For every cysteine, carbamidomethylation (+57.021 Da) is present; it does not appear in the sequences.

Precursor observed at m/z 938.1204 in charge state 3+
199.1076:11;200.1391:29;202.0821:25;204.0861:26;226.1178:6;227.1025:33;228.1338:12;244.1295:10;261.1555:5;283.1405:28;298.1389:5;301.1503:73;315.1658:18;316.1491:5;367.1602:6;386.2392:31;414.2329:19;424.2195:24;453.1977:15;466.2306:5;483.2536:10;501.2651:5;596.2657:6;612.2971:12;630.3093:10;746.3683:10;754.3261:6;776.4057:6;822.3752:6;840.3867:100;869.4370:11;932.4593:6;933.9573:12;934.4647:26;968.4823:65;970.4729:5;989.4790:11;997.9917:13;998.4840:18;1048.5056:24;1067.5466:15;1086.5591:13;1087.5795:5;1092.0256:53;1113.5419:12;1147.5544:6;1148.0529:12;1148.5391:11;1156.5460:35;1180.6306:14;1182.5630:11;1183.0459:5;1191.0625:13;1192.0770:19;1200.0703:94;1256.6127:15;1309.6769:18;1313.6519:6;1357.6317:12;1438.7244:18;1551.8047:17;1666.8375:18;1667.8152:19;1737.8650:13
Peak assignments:
261.1555	y2
424.2195	y3
596.2657	y5
840.3867	y7
968.4823	y8
1067.5466	y9
1180.6306	y10
1309.6769	y11
1438.7244	y12
1551.8047	y13
776.4057	y13++
1666.8375	y14
1737.8650	y15
869.4370	y15++
933.9573	y16++
997.9917	y17++
1048.5056	y18++
1092.0256	y19++
1156.5460	y20++
1200.0703	y21++
1256.6127	y22++
301.1503	b3
414.2329	b4
501.2651	b5
630.3093	b6
244.1295	y2-NH3
822.3752	y7-H2O
989.4790	y17-NH3++
1147.5544	y20-H2O++
1191.0625	y21-H2O++
283.1405	b3-H2O
483.2536	b5-H2O
612.2971	b6-H2O
386.2392	a4
200.1391	int(NL-CO)
202.0821	int(SN)
228.1338	int(NL)
315.1658	int(SNL)
934.4647	y16++ M+1
1148.0529	y20-H2O++ M+1
First choice: VSNLSESTQEADLEELVKPFGDYNK
Confidence: 99%
PTMs: none | Elemental formula: C122H190N30O46 | Monoisotopic mass: 2811.3450 Da | Bond coverage: 19 of 24 | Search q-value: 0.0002 | Precursor neutral mass: 2811.339 Da | Order taken from the database: V1-N3, P19-F20, G21-D22, N24-K25

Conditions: Conditions of this sample: material: salivary glands (mature females); extract: soluble protein, trypsin digest. Digest: trypsin. Instrument used: Q Exactive Plus.